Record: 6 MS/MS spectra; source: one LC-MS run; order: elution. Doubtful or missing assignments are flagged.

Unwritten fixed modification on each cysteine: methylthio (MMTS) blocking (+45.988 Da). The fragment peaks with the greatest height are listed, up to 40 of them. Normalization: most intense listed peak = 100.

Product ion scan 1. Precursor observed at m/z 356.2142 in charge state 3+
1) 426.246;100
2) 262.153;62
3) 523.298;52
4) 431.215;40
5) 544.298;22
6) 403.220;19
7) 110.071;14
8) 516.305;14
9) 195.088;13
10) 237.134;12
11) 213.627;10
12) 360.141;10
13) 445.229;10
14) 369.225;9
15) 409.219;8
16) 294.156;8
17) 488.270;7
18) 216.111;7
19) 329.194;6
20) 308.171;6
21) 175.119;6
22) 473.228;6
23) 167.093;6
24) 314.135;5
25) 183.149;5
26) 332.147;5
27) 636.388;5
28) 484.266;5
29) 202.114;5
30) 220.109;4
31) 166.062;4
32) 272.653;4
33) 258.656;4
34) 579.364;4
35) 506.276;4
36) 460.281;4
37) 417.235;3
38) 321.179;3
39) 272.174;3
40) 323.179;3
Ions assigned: {"imm H": 110.071, "y1": 175.119, "b2-NH3": 237.134, "y2": 272.174, "y3": 369.225, "a4": 460.281, "b4": 488.270, "y5": 579.364}
First choice: RPPHPLPPR
ID confidence: very likely, 90%

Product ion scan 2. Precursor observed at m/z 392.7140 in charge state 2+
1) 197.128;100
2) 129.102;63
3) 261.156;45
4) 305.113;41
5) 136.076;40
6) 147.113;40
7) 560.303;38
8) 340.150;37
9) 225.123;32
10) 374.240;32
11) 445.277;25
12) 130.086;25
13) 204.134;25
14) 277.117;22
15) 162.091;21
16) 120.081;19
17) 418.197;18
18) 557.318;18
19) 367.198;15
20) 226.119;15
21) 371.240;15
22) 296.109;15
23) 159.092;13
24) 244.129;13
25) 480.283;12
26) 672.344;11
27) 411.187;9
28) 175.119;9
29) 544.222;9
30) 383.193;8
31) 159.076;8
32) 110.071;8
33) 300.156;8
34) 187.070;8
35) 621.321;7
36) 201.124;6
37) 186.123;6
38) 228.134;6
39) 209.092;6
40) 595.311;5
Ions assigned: {"y1-H2O": 129.102, "y1-NH3": 130.086, "y1": 147.113, "internal DA-CO": 159.076, "internal DA": 187.070, "a2": 197.128, "b2": 225.123, "internal LN": 228.134, "y2-NH3": 244.129, "y2": 261.156, "internal LDA": 300.156, "b3": 340.150, "y3": 374.240, "a4": 383.193, "b4": 411.187, "y4": 445.277, "y5": 560.303}
First choice: (pyro)-QLDALNK
ID confidence: likely, 80%
Not ruled out: (pyro)-QLDAINK (long shot, 20%)
I/L variants: identical fragment masses.

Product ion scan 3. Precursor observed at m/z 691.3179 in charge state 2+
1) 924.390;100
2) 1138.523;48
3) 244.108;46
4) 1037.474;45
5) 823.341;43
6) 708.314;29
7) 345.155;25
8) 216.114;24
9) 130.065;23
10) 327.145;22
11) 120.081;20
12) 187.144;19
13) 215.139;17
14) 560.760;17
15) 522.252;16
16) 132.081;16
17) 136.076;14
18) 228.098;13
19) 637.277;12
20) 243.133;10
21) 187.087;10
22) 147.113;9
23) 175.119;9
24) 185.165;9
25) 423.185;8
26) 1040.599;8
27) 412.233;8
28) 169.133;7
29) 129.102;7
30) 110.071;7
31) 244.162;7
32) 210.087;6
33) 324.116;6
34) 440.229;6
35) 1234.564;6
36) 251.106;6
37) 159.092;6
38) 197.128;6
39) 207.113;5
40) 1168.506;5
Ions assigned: {"imm W": 159.092, "y1": 175.119, "internal TL-CO": 187.144, "internal TL-H2O": 197.128, "internal TL": 215.139, "a2": 216.114, "b2": 244.108, "y2": 324.116, "b3-H2O": 327.145, "b3": 345.155, "y3": 423.185, "b4-H2O": 440.229, "y4": 522.252, "y10-H2O^2+": 560.760, "y5": 637.277, "y6": 708.314, "y7": 823.341, "y8": 924.390, "y9": 1037.474, "y10": 1138.523}
First choice: GWTLTDADVVCR
ID confidence: near certain, 99%

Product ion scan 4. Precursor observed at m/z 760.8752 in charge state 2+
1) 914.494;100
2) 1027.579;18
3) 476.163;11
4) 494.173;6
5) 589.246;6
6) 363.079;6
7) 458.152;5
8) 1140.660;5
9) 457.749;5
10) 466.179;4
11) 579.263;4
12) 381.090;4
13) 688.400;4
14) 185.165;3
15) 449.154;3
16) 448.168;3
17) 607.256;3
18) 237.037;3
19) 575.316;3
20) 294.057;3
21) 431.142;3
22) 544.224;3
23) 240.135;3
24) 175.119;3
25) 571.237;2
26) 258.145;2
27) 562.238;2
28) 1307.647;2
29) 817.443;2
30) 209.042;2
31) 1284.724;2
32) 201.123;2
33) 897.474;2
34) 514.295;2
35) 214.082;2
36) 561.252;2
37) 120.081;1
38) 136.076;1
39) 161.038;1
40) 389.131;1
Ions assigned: {"y1": 175.119, "internal SL": 201.123, "a2": 209.042, "b2": 237.037, "internal GSL-H2O": 240.135, "internal GSL": 258.145, "b3": 294.057, "b4-H2O": 363.079, "b4": 381.090, "y8^2+": 457.749, "a5": 466.179, "b5-H2O": 476.163, "b5": 494.173, "y9^2+": 514.295, "y5": 575.316, "a6": 579.263, "b6-H2O": 589.246, "b6": 607.256, "y6": 688.400, "y7": 817.443, "y8-NH3": 897.474, "y8": 914.494, "y9": 1027.579, "y10": 1140.660, "y12": 1284.724}
First choice: SCGSLLPELSLAER
ID confidence: near certain, 99%

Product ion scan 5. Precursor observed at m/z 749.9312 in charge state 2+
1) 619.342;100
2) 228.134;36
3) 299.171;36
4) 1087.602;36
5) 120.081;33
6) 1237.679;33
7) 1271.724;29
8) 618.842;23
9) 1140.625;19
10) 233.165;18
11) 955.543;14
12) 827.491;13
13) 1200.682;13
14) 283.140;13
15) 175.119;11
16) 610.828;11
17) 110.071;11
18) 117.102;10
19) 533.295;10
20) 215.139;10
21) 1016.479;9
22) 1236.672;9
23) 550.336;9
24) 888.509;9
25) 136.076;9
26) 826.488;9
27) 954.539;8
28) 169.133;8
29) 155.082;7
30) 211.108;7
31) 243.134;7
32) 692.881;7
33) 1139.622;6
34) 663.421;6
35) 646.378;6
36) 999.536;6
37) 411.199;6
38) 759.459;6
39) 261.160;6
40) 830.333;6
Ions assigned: {"b2-NH3": 211.108, "b2": 228.134, "b3": 299.171, "y5": 533.295, "y6": 646.378, "y7": 759.459, "y8": 888.509, "y9-NH3": 999.536, "y10": 1087.602, "y11": 1200.682, "y12": 1271.724}
First choice: VQAIAQELLDLTGK
ID confidence: near certain, 99%
Probably mixed in: LFPGQQYLYVLR, charge 2, m/z 748.92; its peaks: y1 175.119, b2 261.160, y4 550.336, y5 663.421, y6 826.488, y7 954.539, y9 1139.622, y10 1236.672

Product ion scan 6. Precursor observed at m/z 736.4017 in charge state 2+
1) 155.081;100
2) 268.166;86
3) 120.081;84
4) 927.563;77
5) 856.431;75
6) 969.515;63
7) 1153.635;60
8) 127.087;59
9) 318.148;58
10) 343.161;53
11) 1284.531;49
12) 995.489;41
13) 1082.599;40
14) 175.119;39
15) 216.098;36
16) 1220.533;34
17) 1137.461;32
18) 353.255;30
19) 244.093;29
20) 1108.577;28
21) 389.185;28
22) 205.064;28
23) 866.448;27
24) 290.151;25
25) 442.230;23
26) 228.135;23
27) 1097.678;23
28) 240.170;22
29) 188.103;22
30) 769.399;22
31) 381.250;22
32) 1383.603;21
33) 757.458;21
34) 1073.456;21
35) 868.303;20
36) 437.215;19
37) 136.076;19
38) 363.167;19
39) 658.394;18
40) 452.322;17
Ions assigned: {"y1": 175.119, "y5": 658.394, "y6": 757.458, "y8": 927.563, "y10": 1097.678}
First choice: MDQGIGLVLQELR
ID confidence: very likely, 90%
Probably mixed in: M(ox)GLALISGYNLFR, charge 2, m/z 735.89; its peaks: b2 205.064, b3 318.148, b4 389.185, y6 769.399, y7 856.431, y8 969.515, y9 1082.599, y10 1153.635

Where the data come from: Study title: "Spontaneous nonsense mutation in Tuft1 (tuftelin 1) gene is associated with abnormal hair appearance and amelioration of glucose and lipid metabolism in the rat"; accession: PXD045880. The sample was obtained from Rattus norvegicus. The sample: strain: BXH6 recombinant inbred; material: liver; genotype: wild type. Proteolysis: trypsin. Instrument used: Orbitrap Exploris 480. Fragmentation used: HCD.